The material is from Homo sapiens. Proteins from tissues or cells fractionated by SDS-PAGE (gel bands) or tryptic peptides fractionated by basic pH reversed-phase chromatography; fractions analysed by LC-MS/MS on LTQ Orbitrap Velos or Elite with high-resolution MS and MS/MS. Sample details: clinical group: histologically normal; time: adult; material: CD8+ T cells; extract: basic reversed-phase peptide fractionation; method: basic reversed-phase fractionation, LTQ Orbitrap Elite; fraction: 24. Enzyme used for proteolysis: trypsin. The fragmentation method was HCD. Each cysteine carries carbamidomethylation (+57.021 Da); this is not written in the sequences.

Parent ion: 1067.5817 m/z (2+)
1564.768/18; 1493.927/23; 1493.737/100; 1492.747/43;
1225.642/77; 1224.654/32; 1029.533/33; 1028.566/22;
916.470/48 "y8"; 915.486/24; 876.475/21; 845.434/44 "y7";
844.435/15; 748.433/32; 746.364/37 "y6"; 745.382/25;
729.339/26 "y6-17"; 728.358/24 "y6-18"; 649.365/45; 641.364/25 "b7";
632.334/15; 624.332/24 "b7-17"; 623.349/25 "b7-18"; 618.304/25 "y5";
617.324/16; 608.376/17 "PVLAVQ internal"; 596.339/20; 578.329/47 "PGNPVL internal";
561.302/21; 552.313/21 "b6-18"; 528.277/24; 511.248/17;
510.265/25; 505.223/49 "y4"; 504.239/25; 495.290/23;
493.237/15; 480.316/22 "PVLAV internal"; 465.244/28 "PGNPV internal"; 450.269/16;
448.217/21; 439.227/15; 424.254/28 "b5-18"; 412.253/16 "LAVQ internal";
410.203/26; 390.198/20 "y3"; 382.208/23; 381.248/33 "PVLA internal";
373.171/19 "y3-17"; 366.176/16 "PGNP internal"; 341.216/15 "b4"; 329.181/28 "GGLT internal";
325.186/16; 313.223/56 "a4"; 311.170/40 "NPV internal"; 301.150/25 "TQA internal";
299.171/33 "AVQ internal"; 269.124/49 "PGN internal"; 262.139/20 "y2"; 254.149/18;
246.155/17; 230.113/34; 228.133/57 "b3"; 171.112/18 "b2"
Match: LGGLTQAPGNPVLAVQIN[Deamidated]QDK
Probability: 90%
Mods: deamidation on N18; Chemical formula: C93H156N26O31; Precursor error: +2.7 ppm; Intensity explained: 51%; Cleavages seen: 11 of 20; Protein: Splicing factor U2AF 65 kDa subunit (U2AF2, P26368); Residues: 175-195; Neutral mass: 2133.149 Da